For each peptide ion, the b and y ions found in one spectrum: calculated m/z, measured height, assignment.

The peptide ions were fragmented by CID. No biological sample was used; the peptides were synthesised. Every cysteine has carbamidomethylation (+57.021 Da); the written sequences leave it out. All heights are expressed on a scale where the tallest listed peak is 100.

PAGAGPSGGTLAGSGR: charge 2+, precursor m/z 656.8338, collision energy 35
226.119 15 b(3)
232.140 3 y(2)
297.156 20 b(4)
319.172 3 y(3)
354.177 16 b(5)
359.696 1 y(8)++
376.194 23 y(4)
388.206 3 y(9)++
431.723 4 y(10)++
447.231 23 y(5)
451.230 4 b(6)
480.249 19 y(11)++
508.760 23 y(12)++
538.262 6 b(7)
544.278 5 y(13)++
560.315 18 y(6)
572.789 35 y(14)++
595.283 11 b(8)
608.307 29 y(15)++
661.363 4 y(7)
718.384 24 y(8)
753.353 3 b(10)
775.406 41 y(9)
862.438 11 y(10)
866.437 6 b(11)
937.474 8 b(12)
959.490 100 y(11)
994.495 3 b(13)
1016.512 91 y(12)
1081.527 1 b(14)
1087.549 18 y(13)
1138.549 1 b(15)
1144.571 28 y(14)
1215.608 4 y(15)

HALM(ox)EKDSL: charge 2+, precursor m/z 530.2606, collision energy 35
209.103 70 b(2)
219.134 12 y(2)
299.636 2 b(5)++
322.187 17 b(3)
334.161 5 y(3)
363.684 6 b(6)++
369.671 2 y(6)++
421.197 89 b(7)++
426.213 4 y(7)++
461.731 5 y(8)++
462.256 14 y(4)
464.713 100 b(8)++
469.223 22 b(4)
591.298 12 y(5)
598.265 26 b(5)
726.360 31 b(6)
738.334 28 y(6)
841.387 15 b(7)
851.418 82 y(7)
922.455 35 y(8)
928.419 3 b(8)

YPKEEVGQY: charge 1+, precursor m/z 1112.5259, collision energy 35
389.218 5 b(3)
466.230 3 y(4)
518.261 9 b(4)
595.272 1 y(5)
647.304 17 b(5)
724.315 4 y(6)
746.372 70 b(6)
803.393 22 b(7)
852.410 72 y(7)
931.452 100 b(8)
949.463 19 y(8)

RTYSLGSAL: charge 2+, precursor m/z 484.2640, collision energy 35
203.139 21 y(2)
258.156 2 b(2)
290.171 5 y(3)
347.193 17 y(4)
383.198 10 b(7)++
418.717 93 b(8)++
421.219 10 b(3)
460.277 12 y(5)
508.251 12 b(4)
547.309 5 y(6)
621.336 31 b(5)
678.357 14 b(6)
765.389 50 b(7)
836.426 100 b(8)